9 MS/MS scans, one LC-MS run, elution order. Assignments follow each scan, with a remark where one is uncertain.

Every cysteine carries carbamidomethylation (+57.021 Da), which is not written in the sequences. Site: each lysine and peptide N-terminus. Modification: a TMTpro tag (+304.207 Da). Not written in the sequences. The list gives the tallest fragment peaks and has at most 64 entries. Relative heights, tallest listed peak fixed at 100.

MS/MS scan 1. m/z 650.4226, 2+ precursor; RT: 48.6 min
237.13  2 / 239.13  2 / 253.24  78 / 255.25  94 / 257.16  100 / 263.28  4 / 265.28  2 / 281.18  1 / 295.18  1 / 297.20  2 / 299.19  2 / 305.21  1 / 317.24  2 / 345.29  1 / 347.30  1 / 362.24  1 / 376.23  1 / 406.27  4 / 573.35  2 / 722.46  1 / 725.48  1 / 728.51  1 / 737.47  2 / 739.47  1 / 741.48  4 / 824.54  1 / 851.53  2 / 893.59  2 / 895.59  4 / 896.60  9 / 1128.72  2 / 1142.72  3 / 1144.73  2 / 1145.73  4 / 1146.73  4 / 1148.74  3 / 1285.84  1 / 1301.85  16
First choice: no peptide assigned

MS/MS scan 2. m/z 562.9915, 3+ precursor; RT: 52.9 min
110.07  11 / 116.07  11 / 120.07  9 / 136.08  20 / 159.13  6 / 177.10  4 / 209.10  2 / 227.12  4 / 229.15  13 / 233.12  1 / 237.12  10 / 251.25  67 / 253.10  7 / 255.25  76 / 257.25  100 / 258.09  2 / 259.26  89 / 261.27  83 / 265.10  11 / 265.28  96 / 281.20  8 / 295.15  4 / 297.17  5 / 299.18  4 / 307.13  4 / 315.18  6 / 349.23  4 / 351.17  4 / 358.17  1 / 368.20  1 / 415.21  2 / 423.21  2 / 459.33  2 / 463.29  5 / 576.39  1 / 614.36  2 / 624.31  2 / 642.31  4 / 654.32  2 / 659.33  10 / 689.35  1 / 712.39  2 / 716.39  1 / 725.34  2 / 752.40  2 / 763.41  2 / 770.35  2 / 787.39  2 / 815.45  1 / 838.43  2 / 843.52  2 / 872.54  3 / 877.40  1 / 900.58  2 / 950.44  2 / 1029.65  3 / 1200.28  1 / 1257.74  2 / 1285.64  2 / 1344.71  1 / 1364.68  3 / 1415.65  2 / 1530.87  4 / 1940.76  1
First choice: KYQPCVQR
Posterior probability: 0.50
Annotated peaks:
110.07  11 [unknown] / 116.07  11 [unknown] / 120.07  9 [unknown] / 136.08  20 [Y immonium] / 159.13  6 [unknown] / 177.10  4 [unknown] / 209.10  2 [unknown] / 227.12  4 [unknown] / 229.15  13 [unknown] / 233.12  1 [unknown] / 237.12  10 [unknown] / 251.25  67 [unknown] / 253.10  7 [unknown] / 255.25  76 [unknown] / 257.25  100 [unknown] / 258.09  2 [unknown] / 259.26  89 [unknown] / 261.27  83 [unknown] / 265.10  11 [unknown] / 265.28  96 [unknown] / 281.20  8 [unknown] / 295.15  4 [unknown] / 297.17  5 [unknown] / 299.18  4 [unknown] / 307.13  4 [unknown] / 315.18  6 [unknown] / 349.23  4 [unknown] / 351.17  4 [unknown] / 358.17  1 [unknown] / 368.20  1 [unknown] / 415.21  2 [unknown] / 423.21  2 [unknown] / 459.33  2 [unknown] / 463.29  5 [unknown] / 576.39  1 [unknown] / 614.36  2 [unknown] / 624.31  2 [unknown] / 642.31  4 [y5-NH3+] / 654.32  2 [unknown] / 659.33  10 [y5+] / 689.35  1 [unknown] / 712.39  2 [unknown] / 716.39  1 [unknown] / 725.34  2 [unknown] / 752.40  2 [unknown] / 763.41  2 [unknown] / 770.35  2 [y6-NH3+] / 787.39  2 [y6+] / 815.45  1 [unknown] / 838.43  2 [unknown] / 843.52  2 [unknown] / 872.54  3 [unknown] / 877.40  1 [unknown] / 900.58  2 [b2+] / 950.44  2 [y7+] / 1029.65  3 [unknown] / 1200.28  1 [unknown] / 1257.74  2 [unknown] / 1285.64  2 [unknown] / 1344.71  1 [unknown] / 1364.68  3 [unknown] / 1415.65  2 [unknown] / 1530.87  4 [unknown] / 1940.76  1 [unknown]

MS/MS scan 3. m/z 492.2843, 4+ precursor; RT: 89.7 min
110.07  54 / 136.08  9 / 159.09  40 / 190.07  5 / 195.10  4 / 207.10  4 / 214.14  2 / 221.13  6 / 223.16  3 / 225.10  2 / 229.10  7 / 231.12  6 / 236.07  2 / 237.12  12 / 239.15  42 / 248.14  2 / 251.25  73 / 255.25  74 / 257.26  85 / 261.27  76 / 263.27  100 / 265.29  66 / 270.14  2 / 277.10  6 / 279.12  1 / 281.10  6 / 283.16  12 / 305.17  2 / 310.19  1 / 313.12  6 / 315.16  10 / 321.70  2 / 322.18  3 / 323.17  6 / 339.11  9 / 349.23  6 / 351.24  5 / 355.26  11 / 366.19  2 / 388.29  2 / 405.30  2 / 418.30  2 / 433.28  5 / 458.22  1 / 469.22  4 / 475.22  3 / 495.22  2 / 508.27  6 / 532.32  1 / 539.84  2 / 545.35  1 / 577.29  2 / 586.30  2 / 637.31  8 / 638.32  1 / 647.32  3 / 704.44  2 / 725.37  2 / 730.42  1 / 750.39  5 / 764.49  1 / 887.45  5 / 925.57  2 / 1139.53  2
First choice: QKVDHIEWFR
Posterior probability: 0.85
Annotated peaks:
110.07  54 [H immonium] / 136.08  9 [unknown] / 159.09  40 [W immonium] / 190.07  5 [unknown] / 195.10  4 [unknown] / 207.10  4 [unknown] / 214.14  2 [unknown] / 221.13  6 [unknown] / 223.16  3 [unknown] / 225.10  2 [unknown] / 229.10  7 [unknown] / 231.12  6 [unknown] / 236.07  2 [unknown] / 237.12  12 [unknown] / 239.15  42 [unknown] / 248.14  2 [unknown] / 251.25  73 [unknown] / 255.25  74 [unknown] / 257.26  85 [unknown] / 261.27  76 [unknown] / 263.27  100 [unknown] / 265.29  66 [unknown] / 270.14  2 [unknown] / 277.10  6 [unknown] / 279.12  1 [unknown] / 281.10  6 [unknown] / 283.16  12 [unknown] / 305.17  2 [y2-NH3+] / 310.19  1 [unknown] / 313.12  6 [unknown] / 315.16  10 [unknown] / 321.70  2 [unknown] / 322.18  3 [y2+] / 323.17  6 [unknown] / 339.11  9 [unknown] / 349.23  6 [unknown] / 351.24  5 [unknown] / 355.26  11 [unknown] / 366.19  2 [unknown] / 388.29  2 [unknown] / 405.30  2 [unknown] / 418.30  2 [unknown] / 433.28  5 [b2++] / 458.22  1 [unknown] / 469.22  4 [unknown] / 475.22  3 [unknown] / 495.22  2 [unknown] / 508.27  6 [y3+] / 532.32  1 [unknown] / 539.84  2 [unknown] / 545.35  1 [unknown] / 577.29  2 [unknown] / 586.30  2 [unknown] / 637.31  8 [y4+] / 638.32  1 [unknown] / 647.32  3 [unknown] / 704.44  2 [unknown] / 725.37  2 [unknown] / 730.42  1 [unknown] / 750.39  5 [y5+] / 764.49  1 [unknown] / 887.45  5 [y6+] / 925.57  2 [unknown] / 1139.53  2 [unknown]

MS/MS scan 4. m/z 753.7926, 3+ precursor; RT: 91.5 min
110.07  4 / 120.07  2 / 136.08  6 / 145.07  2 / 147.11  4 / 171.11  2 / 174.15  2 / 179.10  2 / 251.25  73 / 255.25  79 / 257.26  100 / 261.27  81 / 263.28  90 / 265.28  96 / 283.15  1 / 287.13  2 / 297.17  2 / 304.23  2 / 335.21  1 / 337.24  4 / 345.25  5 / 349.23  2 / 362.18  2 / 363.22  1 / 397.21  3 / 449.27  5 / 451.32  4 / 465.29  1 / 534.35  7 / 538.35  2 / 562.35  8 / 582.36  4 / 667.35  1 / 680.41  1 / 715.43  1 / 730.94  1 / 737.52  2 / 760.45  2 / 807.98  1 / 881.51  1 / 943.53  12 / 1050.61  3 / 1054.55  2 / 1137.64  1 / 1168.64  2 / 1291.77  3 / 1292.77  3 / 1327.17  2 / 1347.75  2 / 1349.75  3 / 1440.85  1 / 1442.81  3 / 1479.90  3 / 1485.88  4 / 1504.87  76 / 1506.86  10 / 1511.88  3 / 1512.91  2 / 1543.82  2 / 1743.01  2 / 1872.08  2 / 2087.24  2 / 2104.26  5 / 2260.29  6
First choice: no peptide assigned

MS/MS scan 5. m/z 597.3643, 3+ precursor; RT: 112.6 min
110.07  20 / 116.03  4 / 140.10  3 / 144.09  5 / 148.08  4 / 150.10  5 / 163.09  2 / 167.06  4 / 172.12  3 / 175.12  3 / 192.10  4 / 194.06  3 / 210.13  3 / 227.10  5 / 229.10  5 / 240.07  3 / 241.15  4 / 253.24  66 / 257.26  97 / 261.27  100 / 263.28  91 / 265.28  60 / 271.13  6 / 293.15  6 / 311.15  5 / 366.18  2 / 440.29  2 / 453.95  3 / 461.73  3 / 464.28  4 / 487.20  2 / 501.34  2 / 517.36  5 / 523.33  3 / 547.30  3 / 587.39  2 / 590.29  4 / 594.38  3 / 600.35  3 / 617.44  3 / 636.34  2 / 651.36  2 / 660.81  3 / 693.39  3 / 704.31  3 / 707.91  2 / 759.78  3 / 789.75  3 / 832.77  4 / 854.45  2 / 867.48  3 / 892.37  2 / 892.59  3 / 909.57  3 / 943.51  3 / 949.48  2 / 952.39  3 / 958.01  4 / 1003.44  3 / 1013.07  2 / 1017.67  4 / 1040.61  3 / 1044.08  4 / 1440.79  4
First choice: none found

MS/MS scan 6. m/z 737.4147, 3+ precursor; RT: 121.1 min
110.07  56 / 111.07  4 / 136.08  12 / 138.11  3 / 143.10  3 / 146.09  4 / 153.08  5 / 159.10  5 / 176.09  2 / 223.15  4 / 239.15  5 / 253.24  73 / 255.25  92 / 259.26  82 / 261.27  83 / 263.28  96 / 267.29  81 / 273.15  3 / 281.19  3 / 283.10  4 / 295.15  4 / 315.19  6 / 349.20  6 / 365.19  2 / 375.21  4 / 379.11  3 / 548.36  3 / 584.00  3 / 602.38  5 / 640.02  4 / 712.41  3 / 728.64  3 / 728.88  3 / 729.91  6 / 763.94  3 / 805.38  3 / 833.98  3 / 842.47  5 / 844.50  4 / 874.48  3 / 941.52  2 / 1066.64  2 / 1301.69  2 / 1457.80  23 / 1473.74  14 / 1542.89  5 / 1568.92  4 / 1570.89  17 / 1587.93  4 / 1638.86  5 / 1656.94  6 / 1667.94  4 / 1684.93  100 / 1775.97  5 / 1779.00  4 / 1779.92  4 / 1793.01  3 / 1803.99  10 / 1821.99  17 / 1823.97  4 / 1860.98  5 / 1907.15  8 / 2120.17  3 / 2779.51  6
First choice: no confident match

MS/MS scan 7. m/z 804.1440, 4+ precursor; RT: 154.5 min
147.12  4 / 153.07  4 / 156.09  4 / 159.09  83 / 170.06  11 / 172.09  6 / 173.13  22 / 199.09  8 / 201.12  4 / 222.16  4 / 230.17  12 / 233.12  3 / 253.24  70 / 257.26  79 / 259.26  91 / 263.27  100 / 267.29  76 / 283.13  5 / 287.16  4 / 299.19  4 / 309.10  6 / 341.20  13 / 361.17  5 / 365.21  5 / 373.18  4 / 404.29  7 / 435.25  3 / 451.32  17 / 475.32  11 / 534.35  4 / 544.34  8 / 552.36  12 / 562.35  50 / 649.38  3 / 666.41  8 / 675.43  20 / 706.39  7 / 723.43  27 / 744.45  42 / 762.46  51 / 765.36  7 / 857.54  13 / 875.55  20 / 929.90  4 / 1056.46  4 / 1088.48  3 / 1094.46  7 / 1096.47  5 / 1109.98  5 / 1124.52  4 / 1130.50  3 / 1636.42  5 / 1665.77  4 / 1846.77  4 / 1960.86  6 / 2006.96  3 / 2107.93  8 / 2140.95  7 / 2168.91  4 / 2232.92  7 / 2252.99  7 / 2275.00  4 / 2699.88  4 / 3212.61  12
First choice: no reliable match

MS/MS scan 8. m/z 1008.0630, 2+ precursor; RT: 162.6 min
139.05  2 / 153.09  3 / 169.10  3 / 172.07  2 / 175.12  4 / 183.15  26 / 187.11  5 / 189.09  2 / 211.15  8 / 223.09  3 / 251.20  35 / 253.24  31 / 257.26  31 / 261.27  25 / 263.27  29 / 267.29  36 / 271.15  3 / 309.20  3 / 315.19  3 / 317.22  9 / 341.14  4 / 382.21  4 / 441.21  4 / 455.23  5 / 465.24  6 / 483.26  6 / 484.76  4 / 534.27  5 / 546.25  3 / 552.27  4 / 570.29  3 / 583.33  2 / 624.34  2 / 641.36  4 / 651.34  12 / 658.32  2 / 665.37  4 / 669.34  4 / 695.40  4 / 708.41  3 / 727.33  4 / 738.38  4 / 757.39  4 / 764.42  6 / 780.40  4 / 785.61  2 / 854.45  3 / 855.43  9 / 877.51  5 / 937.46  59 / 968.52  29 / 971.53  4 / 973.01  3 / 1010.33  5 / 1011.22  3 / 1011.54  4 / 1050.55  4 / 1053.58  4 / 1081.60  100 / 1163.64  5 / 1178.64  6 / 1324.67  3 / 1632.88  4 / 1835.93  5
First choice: no peptide assigned

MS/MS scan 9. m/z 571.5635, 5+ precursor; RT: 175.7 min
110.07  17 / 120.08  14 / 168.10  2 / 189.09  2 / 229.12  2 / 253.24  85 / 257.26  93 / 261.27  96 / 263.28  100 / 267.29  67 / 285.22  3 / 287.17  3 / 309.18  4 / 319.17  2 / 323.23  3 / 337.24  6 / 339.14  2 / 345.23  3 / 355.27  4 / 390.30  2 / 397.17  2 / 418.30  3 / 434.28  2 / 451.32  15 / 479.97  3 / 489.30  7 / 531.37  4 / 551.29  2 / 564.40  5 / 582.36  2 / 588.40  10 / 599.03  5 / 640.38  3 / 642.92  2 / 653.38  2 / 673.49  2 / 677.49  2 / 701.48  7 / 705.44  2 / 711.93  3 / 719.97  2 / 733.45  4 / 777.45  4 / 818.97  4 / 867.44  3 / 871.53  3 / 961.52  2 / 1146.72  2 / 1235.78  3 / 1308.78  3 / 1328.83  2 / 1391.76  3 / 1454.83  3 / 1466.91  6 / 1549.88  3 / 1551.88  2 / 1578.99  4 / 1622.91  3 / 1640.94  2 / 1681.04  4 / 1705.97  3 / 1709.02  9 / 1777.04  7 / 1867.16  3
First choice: unassigned

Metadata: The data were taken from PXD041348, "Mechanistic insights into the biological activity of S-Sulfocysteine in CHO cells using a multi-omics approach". The biological material was derived from Cricetulus griseus. Conditions of this sample: run type: fraction series; strain: CHO-K1 GS; material: cells; extract: tryptic peptides, high pH reversed-phase fraction; fraction: fraction 4. The protease used was trypsin. Instrument: timsTOF Pro.